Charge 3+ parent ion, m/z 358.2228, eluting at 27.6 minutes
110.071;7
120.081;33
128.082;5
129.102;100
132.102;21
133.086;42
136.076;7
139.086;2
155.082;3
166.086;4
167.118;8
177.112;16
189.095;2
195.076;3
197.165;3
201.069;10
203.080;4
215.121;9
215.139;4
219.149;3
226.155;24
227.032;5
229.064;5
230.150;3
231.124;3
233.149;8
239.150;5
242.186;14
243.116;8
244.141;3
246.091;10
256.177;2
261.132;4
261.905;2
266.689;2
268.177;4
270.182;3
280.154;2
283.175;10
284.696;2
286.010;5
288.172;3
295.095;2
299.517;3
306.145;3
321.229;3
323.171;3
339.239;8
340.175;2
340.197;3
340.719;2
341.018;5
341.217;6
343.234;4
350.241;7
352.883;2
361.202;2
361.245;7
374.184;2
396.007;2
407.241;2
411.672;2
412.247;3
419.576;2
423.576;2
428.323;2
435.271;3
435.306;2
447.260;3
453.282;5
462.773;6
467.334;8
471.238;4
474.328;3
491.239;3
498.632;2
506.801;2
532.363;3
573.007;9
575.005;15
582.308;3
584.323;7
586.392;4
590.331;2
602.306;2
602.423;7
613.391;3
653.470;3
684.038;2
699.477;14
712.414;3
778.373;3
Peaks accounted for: 132.102: y1 | 215.139: y2-H2O | 233.149: y2 | 243.116: b2-NH3 | 343.234: y3-H2O | 350.241: y6 2+ | 361.245: y3 | 374.184: b3 | 412.247: b7-NH3 2+ | 462.773: b8-NH3 2+ | 471.238: b4 | 474.328: y4 | 582.308: b5-NH3 | 602.423: y5 | 699.477: y6 | 712.414: b6
Rank 1: KMNPKLKTL (99%)
Precursor error: -0.8 ppm
Share of listed intensity explained: 17%
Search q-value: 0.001
Source protein: Chitotriosidase-1 (CHIT1, Q13231)
Species: Homo sapiens
Residues the ladder does not order: K1-N3

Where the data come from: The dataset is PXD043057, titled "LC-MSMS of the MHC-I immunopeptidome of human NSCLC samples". The sample derives from Homo sapiens. Recorded for this sample: material: lung tumor tissue; clinical group: non-small cell lung carcinoma; extract: MHC class I immunoprecipitation (W6/32), eluted peptides. The peptides under study were measured in the absence of a protease digestion step. Acquired on orbitrap.